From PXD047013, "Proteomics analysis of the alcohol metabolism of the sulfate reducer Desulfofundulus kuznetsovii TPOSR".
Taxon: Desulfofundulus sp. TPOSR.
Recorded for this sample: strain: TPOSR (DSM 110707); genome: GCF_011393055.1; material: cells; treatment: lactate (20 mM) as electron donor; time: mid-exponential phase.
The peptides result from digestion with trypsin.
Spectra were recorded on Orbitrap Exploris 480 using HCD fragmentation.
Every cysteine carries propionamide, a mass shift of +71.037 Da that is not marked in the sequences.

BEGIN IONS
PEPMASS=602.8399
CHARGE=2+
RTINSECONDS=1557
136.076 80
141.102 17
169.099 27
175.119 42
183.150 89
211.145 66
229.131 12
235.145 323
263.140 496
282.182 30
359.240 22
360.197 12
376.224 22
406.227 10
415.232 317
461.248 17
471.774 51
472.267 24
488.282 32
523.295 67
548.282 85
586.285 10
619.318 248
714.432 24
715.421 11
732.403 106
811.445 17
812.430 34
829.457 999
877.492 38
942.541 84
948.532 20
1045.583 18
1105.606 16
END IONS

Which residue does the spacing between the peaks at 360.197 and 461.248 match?
Delta = 101.051; match: threonine (T) (residue mass 101.048).

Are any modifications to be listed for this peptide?
No reportable modification.

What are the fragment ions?
136.076  imm Y
175.119  y1
183.150  internal-IP-CO
211.145  internal-IP
235.145  a2
263.140  b2
282.182  internal-PLA
360.197  y3
376.224  b3
406.227  y8-H2O++
415.232  y8++
461.248  y4
471.774  y9++
548.282  y5
619.318  y6
732.403  y7
811.445  y8-H2O
812.430  y8-NH3
829.457  y8
942.541  y9
1105.606  y10

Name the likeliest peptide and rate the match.
VYIPLASTANR - near certain

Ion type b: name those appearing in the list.
b2 and b3.

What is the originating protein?
Pyridine nucleotide-disulfide oxidoreductase (GFC01_07485, A0A6N7IQ26, Desulfofundulus thermobenzoicus), residues 303 to 313; it is shared, with other genes numbering 1.